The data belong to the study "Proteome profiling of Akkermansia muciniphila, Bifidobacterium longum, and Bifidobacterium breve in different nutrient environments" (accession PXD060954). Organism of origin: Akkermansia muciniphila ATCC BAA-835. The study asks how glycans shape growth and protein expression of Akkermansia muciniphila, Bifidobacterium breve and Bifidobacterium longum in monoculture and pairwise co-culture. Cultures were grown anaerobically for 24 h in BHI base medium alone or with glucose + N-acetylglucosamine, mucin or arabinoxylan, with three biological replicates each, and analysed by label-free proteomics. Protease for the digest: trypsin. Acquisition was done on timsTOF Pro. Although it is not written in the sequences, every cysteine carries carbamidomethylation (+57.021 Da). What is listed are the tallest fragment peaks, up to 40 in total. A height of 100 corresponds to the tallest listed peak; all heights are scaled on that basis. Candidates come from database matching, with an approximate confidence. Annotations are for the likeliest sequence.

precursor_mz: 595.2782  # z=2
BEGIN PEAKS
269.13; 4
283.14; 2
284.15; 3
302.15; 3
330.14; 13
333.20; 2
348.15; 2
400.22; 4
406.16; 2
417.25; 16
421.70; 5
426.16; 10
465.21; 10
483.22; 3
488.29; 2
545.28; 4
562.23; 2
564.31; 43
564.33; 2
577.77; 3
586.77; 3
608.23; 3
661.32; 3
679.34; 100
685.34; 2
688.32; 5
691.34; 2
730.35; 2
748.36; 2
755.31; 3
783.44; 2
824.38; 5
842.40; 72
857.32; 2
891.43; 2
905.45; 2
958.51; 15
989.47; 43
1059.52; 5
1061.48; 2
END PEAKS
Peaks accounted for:
417.25: y3 +LER
564.31: y4 +F
679.34: y5 +D
842.40: y6 +Y
421.70: y6++
989.47: y7 +F
348.15: b3 +EAF
400.22: y3-NH3
330.14: b3-H2O
608.23: b5-H2O
755.31: b6-H2O
426.16: internal FYD
Assignment: EAFYDFLER
Certainty: secure, 99%
Theoretical neutral mass: 1188.5451 Da; Mass error: -2.8 ppm; Bond coverage: 5 of 8; Protein match: Fucosyltransferase C-terminal domain-containing protein (Amuc_0760, B2UQ61); Protein's organism: Akkermansia muciniphila